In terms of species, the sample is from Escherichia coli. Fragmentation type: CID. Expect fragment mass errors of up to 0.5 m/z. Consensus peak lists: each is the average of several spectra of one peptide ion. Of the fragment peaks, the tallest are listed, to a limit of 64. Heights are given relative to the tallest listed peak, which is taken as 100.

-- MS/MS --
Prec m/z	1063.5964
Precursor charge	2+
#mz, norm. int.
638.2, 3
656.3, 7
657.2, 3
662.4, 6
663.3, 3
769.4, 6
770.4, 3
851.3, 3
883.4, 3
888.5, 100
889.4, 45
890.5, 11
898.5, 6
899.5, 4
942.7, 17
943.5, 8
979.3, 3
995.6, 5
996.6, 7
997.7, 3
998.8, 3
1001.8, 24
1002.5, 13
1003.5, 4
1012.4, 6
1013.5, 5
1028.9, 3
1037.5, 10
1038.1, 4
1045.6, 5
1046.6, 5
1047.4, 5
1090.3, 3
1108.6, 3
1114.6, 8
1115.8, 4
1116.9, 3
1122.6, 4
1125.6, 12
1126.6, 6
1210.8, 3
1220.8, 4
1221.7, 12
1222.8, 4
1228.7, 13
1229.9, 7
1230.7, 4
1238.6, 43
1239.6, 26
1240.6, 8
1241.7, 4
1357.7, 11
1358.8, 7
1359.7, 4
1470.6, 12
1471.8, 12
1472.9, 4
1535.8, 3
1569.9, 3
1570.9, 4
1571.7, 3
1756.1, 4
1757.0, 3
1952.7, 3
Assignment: LEKGEVLENLIPEAFAVVR
Confidence in the match: high, 99%
Molecular formula: C97H160N24O29; Calculated mass: 2125.1783 Da; Intensity explained: 66%; Species: Escherichia coli; Residues the ladder does not order: L1-E2, K3-E5, P12-E13, F15-R19
Interpreted peaks:
- 656.3: b6
- 657.2: b6 13C
- 662.4: y6
- 663.3: y6 13C
- 769.4: b7
- 770.4: b7 13C
- 888.5: y8
- 889.4: y8 13C
- 898.5: b8
- 899.5: b8 13C
- 942.7: y17++
- 995.6: b9-NH3
- 1012.4: b9
- 1108.6: b10-NH3
- 1114.6: y10
- 1125.6: b10
- 1126.6: b10 13C
- 1221.7: b11-NH3
- 1222.8: b11-NH3 13C
- 1228.7: y11
- 1238.6: b11
- 1239.6: b11 13C
- 1357.7: y12
- 1358.8: y12 13C
- 1470.6: y13
- 1535.8: b14
- 1569.9: y14
- 1570.9: y14 13C